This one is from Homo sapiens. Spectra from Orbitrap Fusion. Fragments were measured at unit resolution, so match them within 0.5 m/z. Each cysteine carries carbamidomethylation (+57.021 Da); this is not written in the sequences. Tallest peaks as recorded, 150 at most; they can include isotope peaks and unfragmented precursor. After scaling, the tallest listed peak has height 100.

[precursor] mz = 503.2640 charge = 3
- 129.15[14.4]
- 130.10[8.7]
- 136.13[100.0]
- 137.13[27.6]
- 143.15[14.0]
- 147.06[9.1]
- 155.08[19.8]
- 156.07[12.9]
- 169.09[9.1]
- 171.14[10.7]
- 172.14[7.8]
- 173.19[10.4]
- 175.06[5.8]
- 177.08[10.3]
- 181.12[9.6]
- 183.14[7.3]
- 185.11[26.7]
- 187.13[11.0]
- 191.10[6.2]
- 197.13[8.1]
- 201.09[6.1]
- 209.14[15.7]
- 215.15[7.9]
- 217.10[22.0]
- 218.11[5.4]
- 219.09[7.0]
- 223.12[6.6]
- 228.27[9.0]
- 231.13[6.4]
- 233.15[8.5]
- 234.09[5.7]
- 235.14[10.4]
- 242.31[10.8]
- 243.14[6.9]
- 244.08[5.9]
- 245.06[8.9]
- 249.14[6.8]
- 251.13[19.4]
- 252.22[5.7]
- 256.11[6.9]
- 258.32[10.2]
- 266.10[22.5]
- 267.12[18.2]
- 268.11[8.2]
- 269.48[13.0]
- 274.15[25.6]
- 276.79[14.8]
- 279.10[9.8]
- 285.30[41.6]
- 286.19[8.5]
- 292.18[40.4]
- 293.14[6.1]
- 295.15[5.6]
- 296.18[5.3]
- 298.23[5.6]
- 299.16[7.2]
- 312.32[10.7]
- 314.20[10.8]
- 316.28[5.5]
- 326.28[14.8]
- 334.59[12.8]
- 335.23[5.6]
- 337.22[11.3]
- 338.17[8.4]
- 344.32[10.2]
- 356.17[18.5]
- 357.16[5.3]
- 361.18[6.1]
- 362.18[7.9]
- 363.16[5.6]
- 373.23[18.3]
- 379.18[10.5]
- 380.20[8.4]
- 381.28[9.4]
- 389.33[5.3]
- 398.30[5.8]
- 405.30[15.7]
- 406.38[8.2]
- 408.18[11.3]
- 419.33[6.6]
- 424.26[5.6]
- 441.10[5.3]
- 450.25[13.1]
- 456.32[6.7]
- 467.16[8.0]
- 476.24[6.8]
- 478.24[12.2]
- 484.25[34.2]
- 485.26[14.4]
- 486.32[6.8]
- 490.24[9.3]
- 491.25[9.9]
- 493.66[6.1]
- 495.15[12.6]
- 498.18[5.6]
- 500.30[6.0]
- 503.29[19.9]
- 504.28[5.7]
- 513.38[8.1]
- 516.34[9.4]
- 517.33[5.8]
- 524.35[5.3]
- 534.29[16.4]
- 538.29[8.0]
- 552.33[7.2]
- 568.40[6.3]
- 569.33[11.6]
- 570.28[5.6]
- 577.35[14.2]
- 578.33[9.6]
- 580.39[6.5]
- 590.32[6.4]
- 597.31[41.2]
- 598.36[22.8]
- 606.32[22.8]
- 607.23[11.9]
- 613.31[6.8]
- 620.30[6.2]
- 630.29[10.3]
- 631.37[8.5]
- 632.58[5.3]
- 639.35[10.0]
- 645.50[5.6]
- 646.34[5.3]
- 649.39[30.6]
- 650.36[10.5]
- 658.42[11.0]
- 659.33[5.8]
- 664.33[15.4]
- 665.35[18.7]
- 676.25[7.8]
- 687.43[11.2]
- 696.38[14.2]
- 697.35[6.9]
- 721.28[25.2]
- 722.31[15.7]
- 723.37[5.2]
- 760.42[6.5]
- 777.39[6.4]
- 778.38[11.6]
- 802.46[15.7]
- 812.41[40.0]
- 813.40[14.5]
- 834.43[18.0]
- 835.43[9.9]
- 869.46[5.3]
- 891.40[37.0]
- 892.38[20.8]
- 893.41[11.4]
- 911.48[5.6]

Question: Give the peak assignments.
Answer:
y1 +K[Label:13C(6)15N(2)]: 155.08
y2 +H: 292.18
y3 +L: 405.30
y4 +E: 534.29
y5 +D: 649.39
y6 +Y: 812.41
y7 +V: 911.48
b2 +FA: 219.09
b3 +H: 356.17
b4 +Q: 484.25
b5 +L: 597.31
b6 +V: 696.38
y2-H2O: 274.15
y4-H2O: 516.34
b2-H2O: 201.09
b4-NH3: 467.16
a2: 191.10
imm. Y: 136.13
b3 13C: 357.16
b4 13C: 485.26
y5 13C: 650.36
b6 13C: 697.35
y6 13C: 813.40

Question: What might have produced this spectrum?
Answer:
1. FAHQLVYDELHK[Label:13C(6)15N(2)] (0.99)